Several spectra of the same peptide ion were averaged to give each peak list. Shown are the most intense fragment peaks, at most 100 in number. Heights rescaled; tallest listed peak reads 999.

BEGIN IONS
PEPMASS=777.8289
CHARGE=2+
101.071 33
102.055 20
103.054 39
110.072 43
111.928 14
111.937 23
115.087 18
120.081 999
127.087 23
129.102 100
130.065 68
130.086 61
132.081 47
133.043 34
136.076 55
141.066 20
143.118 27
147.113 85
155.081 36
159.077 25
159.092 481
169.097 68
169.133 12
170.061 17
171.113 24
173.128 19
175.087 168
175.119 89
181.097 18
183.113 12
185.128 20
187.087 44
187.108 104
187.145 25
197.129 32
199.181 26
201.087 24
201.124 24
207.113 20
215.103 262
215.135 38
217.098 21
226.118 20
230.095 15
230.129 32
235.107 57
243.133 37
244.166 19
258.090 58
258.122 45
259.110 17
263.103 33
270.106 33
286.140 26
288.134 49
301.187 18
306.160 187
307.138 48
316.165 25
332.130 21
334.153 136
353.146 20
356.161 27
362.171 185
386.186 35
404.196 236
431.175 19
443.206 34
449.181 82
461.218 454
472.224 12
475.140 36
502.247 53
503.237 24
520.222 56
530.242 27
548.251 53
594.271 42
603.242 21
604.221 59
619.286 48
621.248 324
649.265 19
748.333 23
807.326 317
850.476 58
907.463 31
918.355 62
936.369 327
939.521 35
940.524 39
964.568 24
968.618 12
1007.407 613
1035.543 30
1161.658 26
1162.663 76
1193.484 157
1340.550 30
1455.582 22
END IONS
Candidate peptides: {"VDFWAEWC(cam)GPC(cam)K": 0.99}
PTMs: carbamidomethylation on C8 and carbamidomethylation on C11; Protein: Thioredoxin 1 (trxA, P0AA25); Location: 26-37; Species: Escherichia coli
Assigned peaks:
147.113  y1
404.196  y3
461.218  y4
621.248  y5
807.326  y6
936.369  y7
1007.407  y8
1193.484  y9
1340.550  y10
1455.582  y11
215.103  b2
362.171  b3
548.251  b4
619.286  b5
748.333  b6
129.102  y1-H2O
130.086  y1-NH3
386.186  y3-H2O
443.206  y4-H2O
604.221  y5-NH3
918.355  y7-H2O
530.242  b4-H2O
187.108  a2
127.087  int(GP-CO)
155.081  int(GP)
201.087  int(AE)
230.095  int(PC(cam)-CO)
230.129  int(WA-CO)
235.107  int(DF-CO)
258.090  int(PC(cam))
258.122  int(WA)
263.103  int(DF)
306.160  int(FW-CO)
334.153  int(FW)
449.181  int(DFW)
475.140  int(C(cam)GPC(cam))
520.222  int(DFWA)
102.055  immonium E
120.081  immonium F
133.043  immonium C(cam)
159.092  immonium W

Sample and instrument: The sample comes from Escherichia coli. Fragmentation method: HCD.